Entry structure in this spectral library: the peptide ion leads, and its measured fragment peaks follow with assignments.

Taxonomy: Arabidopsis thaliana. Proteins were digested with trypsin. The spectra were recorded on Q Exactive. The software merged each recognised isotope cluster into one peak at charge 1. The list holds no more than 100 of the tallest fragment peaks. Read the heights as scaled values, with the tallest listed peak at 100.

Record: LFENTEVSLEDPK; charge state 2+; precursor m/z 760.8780
233.164:100 a2
244.165:96 y2
787.422:96 y7
916.458:56 y8
688.351:53 y6
261.159:44 b2
1260.591:32 y11
390.202:27 b3
1104.925:27
257.017:26
725.813:24
440.112:23
850.551:23
855.053:22
449.070:21
462.053:19
290.193:19
231.942:18
226.136:17
120.081:15 F immonium
147.045:15
166.116:15
146.865:14
135.001:13
172.653:13
132.981:13
Probability correct: 98%

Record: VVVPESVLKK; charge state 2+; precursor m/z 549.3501
800.486:100 y7
899.555:36 y8
199.144:30 b2
171.149:15 a2
854.430:10
691.368:10
136.075:7
215.139:6
690.365:5
654.380:4 internal PESVLK
526.286:4 internal PESVL
574.390:4 y5
298.212:3 b3
1033.507:3
197.128:3 internal VP
474.292:3
413.203:3 internal VPES
703.432:3 y6
1097.692:2 parent
129.102:2 y1-H2O
782.475:2 y7-H2O
395.192:2
998.622:2 y9
246.181:2
147.113:2 y1
314.134:2 internal PES
498.292:2
357.212:2
853.425:2
275.207:2 y2
1097.501:2
253.190:2
508.276:1
604.336:1
388.290:1 y3
243.133:1
674.346:1
672.390:1
391.741:1 y7-H2O(2+)
227.102:1 internal PE
625.353:1
229.118:1
Probability correct: 99%